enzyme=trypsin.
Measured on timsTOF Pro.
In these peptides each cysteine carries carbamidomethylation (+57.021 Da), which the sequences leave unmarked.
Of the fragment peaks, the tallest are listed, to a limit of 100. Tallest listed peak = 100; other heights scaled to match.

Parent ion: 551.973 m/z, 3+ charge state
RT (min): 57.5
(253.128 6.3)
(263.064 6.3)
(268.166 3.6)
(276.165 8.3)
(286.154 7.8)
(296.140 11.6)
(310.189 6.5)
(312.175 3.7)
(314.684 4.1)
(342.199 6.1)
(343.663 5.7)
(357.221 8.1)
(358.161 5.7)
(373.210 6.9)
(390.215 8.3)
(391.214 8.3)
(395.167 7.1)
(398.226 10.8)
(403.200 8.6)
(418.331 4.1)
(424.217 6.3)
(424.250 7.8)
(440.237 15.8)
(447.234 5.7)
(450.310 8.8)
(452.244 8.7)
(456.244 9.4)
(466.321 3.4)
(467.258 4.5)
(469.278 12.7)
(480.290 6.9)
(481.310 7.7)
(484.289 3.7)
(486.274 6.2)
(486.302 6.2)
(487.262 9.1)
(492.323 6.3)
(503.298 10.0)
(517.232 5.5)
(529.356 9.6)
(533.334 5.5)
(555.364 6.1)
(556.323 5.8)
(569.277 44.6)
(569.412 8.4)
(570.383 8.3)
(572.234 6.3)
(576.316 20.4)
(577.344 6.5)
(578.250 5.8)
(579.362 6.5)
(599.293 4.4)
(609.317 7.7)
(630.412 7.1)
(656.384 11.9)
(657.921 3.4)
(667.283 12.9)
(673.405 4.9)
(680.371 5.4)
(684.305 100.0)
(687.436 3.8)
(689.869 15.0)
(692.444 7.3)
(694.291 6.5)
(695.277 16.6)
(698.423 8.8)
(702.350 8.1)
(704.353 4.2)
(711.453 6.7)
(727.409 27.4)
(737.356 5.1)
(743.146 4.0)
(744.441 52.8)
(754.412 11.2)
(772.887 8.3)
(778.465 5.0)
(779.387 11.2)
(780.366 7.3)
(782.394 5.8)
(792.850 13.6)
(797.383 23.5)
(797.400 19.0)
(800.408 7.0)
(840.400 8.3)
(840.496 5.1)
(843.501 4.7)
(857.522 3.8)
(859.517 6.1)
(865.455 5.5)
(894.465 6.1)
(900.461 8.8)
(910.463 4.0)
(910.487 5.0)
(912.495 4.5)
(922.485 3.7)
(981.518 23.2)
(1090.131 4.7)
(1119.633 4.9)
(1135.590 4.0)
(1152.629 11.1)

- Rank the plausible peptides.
  FKNLGLAIIDEQHR, very high, 99%

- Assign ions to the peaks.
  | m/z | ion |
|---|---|
| 276.165 | b(2) |
| 312.175 | y(2) |
| 342.199 | internal IID |
| 358.161 | internal IDE |
| 390.215 | b(3) |
| 395.167 | internal EQH |
| 440.237 | y(3) |
| 447.234 | y(7)-NH3²⁺ |
| 486.274 | b(4)-NH3 |
| 503.298 | b(4) |
| 569.277 | y(4) |
| 576.316 | y(10)²⁺ |
| 656.384 | b(6)-NH3 |
| 667.283 | y(5)-NH3 |
| 673.405 | b(6) |
| 684.305 | y(5) |
| 689.869 | y(12)²⁺ |
| 727.409 | b(7)-NH3 |
| 744.441 | b(7) |
| 779.387 | y(6)-H2O |
| 780.366 | y(6)-NH3 |
| 797.383 | y(6) |
| 840.496 | b(8)-NH3 |
| 857.522 | b(8) |
| 910.463 | y(7) |
| 981.518 | y(8) |

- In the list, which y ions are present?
  y2, y3, y4, y5, y6, y7, y8, y10 and y12.

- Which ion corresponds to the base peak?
  You are looking at y(5) at m/z 684.305, which corresponds to the last 5 residues (DEQHR), charge 1+.